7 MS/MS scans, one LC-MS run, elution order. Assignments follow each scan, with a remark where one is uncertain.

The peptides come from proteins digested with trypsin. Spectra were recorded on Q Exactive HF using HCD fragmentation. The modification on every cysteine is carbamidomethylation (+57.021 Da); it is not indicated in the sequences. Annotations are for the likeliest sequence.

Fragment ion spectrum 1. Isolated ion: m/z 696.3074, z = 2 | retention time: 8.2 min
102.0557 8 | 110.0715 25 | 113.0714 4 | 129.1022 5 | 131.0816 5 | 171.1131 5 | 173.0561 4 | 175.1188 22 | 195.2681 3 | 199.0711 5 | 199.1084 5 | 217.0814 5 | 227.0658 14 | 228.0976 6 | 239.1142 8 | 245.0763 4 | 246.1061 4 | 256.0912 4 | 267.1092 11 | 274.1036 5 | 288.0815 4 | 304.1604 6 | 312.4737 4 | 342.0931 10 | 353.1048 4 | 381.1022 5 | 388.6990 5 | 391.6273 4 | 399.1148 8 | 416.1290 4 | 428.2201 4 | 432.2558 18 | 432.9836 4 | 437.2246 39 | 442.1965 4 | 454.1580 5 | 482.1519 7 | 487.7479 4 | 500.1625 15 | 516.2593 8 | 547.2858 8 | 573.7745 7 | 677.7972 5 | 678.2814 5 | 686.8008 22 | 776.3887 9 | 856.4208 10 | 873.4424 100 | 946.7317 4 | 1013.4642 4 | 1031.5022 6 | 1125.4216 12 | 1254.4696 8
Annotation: y7+ (873.4424), y7++ (437.2246), y1+ (175.1188), p-H2O++ (686.8008), y3+ (432.2558), b5-H2O+ (500.1625), b2-H2O+ (227.0658), y7-NH3+ (856.4208), b3-H2O+ (342.0931), y6+ (776.3887), a1+ (102.0557), b4-H2O+ (399.1148), y9++ (516.2593), y4+ (547.2858), y10++ (573.7745), y9+ (1031.5022), y2+ (304.1604), int(TP) (199.1084), int(TP-CO) (171.1131), y6++ (388.6990), int(DGT) (274.1036), a2+ (217.0814), int(DGT-H2O) (256.0912), b2+ (245.0763), y7-H2O++ (428.2201), y8++ (487.7479), int(DDG) (288.0815), int(PTQD) (442.1965), int(DG) (173.0561)
Likeliest peptide: EDDGTPTQDKER with an M+1 precursor, probability 99%

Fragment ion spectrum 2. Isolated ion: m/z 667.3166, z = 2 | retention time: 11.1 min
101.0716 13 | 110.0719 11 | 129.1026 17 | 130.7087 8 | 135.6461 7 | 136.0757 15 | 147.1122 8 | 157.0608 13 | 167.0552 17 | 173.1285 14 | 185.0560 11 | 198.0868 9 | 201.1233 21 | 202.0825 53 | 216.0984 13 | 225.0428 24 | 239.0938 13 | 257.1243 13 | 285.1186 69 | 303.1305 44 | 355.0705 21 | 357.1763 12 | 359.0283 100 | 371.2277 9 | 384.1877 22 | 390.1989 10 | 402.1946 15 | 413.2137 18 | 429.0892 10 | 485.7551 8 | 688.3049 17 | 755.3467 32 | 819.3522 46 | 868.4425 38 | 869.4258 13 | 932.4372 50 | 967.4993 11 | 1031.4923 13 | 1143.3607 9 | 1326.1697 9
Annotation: b3-H2O+ (285.1186), b2+ (202.0825), y7+ (932.4372), y6+ (819.3522), b3+ (303.1305), y6-CH4SO+ (755.3467), b4-H2O+ (384.1877), int(TV) (201.1233), y3+ (413.2137), y1-H2O+ (129.1026), y5+ (688.3049), b4+ (402.1946), int(TV-CO) (173.1285), int(NT) (216.0984), Q immonium (101.0716), y8+ (1031.4923), b2-NH3+ (185.0560), y8-CH4SO+ (967.4993), H immonium (110.0719), int(NT-H2O) (198.0868), y1+ (147.1122)
Likeliest peptide: SNTVIMM(+15.99)QHEK, probability 98%

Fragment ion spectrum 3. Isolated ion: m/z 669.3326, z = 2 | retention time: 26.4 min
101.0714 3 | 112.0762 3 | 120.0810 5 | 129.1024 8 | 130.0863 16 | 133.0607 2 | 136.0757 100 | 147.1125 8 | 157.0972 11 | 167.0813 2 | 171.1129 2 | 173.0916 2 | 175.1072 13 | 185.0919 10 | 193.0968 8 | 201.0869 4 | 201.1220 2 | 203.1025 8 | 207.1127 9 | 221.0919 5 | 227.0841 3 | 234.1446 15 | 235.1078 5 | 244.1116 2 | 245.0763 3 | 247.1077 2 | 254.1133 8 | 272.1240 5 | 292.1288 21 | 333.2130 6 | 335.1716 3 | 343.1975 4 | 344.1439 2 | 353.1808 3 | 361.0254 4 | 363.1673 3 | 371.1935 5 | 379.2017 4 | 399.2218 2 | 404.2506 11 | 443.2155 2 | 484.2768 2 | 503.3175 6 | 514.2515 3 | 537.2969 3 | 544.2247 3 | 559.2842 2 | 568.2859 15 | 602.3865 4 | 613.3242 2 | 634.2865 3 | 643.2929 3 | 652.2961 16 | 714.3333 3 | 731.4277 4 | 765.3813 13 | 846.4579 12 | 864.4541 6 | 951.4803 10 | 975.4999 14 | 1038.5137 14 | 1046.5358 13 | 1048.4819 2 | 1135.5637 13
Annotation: y1-NH3+ (130.0863), y6+ (652.2961), y11++ (568.2859), y10+ (1038.5137), a2+ (175.1072), y7+ (765.3813), y11+ (1135.5637), y9+ (951.4803), b2-H2O+ (185.0919), b2+ (203.1025), y1+ (147.1125), int(PSS-H2O) (254.1133), y1-H2O+ (129.1024), y8+ (864.4541), int(PSSV) (371.1935), int(PSS) (272.1240), y3+ (379.2017), y6-H2O+ (634.2865), int(PSSVL) (484.2768), y11-H2O++ (559.2842)
Likeliest peptide: TTPSSVLGTDTMK, probability 99%

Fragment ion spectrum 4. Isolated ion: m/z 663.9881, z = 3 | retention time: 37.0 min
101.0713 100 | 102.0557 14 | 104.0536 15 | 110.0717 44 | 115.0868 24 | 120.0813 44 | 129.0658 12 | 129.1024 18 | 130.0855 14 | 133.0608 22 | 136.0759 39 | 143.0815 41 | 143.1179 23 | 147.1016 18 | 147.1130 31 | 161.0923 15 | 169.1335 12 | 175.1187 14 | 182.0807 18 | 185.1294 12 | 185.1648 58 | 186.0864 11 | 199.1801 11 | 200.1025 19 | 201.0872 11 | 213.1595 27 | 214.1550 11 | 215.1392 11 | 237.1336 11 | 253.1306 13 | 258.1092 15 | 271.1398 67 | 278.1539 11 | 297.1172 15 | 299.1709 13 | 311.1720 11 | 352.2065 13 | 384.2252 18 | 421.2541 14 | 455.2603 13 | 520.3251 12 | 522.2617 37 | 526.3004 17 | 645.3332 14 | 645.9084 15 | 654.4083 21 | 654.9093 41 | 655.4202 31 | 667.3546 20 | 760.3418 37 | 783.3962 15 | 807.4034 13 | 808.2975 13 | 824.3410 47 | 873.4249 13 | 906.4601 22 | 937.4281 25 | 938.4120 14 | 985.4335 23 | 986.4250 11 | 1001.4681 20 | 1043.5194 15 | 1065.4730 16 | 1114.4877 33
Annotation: Q immonium (101.0713), b3+ (271.1398), y7+ (824.3410), b2+ (143.0815), y7-CH4SO+ (760.3418), y8+ (937.4281), a2+ (115.0868), b4+ (384.2252), b6+ (526.3004), y9+ (1065.4730), b8+ (783.3962), M immonium (104.0536), y1+ (175.1187), E immonium (102.0557), y8-CH4SO+ (873.4249), b3-H2O+ (253.1306), b5+ (455.2603)
Likeliest peptide: AAQIAAEQAAQIAM(+15.99)ENGMR, probability 70%; alternatively AAQIAAEQAAQIAMENGM(+15.99)R, probability 25%
The doubt is over which residue is modified.

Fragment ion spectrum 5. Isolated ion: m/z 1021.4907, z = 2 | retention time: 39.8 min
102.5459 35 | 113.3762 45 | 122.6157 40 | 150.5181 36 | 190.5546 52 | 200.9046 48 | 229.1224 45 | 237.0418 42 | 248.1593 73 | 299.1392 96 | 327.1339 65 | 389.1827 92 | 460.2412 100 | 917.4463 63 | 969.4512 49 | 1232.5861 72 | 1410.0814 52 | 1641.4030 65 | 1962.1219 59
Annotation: y4+ (460.2412), a2+ (299.1392), y2+ (248.1593), y12+ (1232.5861), b2+ (327.1339), y9+ (917.4463)
Likeliest peptide: YYTPNGISIDGTGIEPDTK with an M+1 precursor, probability 85%; alternatively YYTPN(+0.98)GISIDGTGIEPDTK, probability 5%
A deamidated peptide is hard to tell from a heavier isotope of the unmodified one.

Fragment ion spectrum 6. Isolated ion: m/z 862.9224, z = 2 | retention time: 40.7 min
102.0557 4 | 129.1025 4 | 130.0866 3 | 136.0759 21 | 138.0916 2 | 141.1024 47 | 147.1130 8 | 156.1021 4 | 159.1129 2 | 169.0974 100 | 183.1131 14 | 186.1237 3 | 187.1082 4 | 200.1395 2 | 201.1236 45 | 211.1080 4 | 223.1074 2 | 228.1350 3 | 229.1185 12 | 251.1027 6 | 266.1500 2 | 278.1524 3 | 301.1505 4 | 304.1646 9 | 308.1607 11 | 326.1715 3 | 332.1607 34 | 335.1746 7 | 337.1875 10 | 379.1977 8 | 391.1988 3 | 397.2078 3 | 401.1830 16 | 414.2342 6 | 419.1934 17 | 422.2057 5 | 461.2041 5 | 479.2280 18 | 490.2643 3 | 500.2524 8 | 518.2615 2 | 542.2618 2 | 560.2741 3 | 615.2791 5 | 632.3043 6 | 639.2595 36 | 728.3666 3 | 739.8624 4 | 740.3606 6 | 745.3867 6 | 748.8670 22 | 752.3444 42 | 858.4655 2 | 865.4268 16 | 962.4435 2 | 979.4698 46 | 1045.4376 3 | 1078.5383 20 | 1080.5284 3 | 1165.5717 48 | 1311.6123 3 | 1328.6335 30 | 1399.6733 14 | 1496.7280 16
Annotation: int(PA) (169.0974), y11+ (1165.5717), int(PA-CO) (141.1024), y9+ (979.4698), a2+ (201.1236), y7+ (752.3444), y6+ (639.2595), int(PAY) (332.1607), y12+ (1328.6335), y14++ (748.8670), Y immonium (136.0759), y10+ (1078.5383), y5+ (479.2280), int(PAYS) (419.1934), y8+ (865.4268), y14+ (1496.7280), y13+ (1399.6733), b2+ (229.1185), b3-H2O+ (308.1607), y1+ (147.1130), b4-H2O+ (379.1977), y3+ (335.1746), int(PAYSVN) (632.3043), y14-H2O++ 13C (740.3606), int(SVNI) (414.2342), int(YS) (251.1027), y4+ (422.2057), y14-H2O++ (739.8624), a1+ (102.0557), int(SVN) (301.1505), b2-H2O+ (211.1080), y1-H2O+ (129.1025), int(SV) (187.1082), b3+ (326.1715), y1-NH3+ (130.0866), y12-NH3+ (1311.6123), b4+ (397.2078), y2+ (278.1524), int(NI) (228.1350), b5+ (560.2741), b7-H2O+ (728.3666), b5-H2O+ (542.2618), int(PAYSV) (518.2615), y9-NH3+ (962.4435), int(YS-CO) (223.1074), int(NI-CO) (200.1395), int(SV-CO) (159.1129)
Likeliest peptide: EVPAYSVNIICGSGMK, probability 99%

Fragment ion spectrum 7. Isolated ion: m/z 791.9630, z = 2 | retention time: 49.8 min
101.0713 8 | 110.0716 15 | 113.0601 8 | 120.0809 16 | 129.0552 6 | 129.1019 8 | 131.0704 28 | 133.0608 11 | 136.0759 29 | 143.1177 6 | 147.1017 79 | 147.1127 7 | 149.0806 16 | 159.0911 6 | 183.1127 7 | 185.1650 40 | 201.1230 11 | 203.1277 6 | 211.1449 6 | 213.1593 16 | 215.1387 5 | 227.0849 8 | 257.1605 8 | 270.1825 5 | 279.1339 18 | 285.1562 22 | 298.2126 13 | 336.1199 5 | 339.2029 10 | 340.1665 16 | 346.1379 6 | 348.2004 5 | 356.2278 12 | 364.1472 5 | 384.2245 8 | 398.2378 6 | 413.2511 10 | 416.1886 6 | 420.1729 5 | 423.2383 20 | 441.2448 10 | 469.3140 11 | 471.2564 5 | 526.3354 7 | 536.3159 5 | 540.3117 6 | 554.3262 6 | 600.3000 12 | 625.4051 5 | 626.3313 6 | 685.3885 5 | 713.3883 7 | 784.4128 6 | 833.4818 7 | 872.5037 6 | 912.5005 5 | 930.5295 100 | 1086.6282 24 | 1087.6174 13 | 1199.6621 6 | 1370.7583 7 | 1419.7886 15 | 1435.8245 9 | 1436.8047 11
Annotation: y8+ (930.5295), a2+ (185.1650), Y immonium (136.0759), y10+ (1086.6282), int(GGGI) (285.1562), b2+ (213.1593), a5+ (356.2278), int(PPLYE) (600.3000), y2-NH3+ (201.1230), b15+ (1436.8047), y1-H2O+ (129.1019), b5+ (384.2245), y14+ (1370.7583), int(PPLYEL) (713.3883), a7+ (526.3354), y1+ (147.1127), y7+ (833.4818), b7+ (554.3262), int(PPLY) (471.2564), b3+ (270.1825), b7-H2O+ (536.3159)
Likeliest peptide: LVGGGIGVPPLYELAK, probability 99%